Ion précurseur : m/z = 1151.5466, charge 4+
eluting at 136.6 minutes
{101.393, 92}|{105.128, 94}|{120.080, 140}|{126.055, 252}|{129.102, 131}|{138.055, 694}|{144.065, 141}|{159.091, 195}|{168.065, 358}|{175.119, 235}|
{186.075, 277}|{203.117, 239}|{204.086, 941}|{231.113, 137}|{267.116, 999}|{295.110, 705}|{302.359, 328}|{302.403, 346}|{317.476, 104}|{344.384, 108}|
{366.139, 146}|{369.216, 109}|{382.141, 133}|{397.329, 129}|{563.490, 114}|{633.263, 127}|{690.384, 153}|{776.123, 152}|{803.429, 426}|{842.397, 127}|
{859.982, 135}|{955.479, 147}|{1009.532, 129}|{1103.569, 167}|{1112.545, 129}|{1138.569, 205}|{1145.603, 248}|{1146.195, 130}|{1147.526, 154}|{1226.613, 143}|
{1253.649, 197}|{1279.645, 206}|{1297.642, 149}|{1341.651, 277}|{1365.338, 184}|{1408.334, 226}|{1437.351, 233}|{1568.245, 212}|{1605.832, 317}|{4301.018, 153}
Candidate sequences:
- M[Oxidation]FSEADAC[Carbamidomethyl]ELWIDEKEQWLNNMQIPEKLEDLEVIQHR, 90%
Monoisotopic mass: 4602.1505 Da
Precursor mass error: +1.5 ppm
Bonds covered: 9 of 36
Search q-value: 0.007
Observed mass: 4602.157 Da
Interpreted peaks: {"immonium F": 120.080, "immonium W": 159.091, "y1": 175.119, "b2-64": 231.113, "a2": 267.116, "b2": 295.110, "b3": 382.141, "y11^2": 690.384, "y13^2": 803.429, "y14^2": 859.982, "y8": 1009.532, "y18^2": 1103.569, "y9": 1138.569, "y13": 1605.832}

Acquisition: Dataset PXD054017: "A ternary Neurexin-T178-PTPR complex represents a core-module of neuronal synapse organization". Organisms in this study: Mus musculus and Rattus norvegicus. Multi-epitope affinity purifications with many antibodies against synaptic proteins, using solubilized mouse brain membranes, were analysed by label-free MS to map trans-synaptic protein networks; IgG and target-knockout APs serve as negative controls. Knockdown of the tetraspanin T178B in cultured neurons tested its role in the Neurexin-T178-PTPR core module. Sample details: material: brain membrane fraction; treatment: none (input membranes); method: Q Exactive HF-X, HCD top25. The proteins had been digested by trypsin. The data were collected using HCD fragmentation.